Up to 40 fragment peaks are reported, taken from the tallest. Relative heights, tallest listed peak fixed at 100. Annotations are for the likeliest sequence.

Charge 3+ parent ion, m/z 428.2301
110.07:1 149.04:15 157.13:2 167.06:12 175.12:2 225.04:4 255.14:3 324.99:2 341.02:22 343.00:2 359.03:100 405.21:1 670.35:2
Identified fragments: 110.07 imm H | 175.12 y1 | 405.21 y3
Suggested sequence: KEHLEQITER, possible, 60%

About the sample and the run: The protease here was trypsin. Measurements were performed with Orbitrap Fusion as the instrument. Fragments with a clear isotope pattern were recalculated as singly charged ions.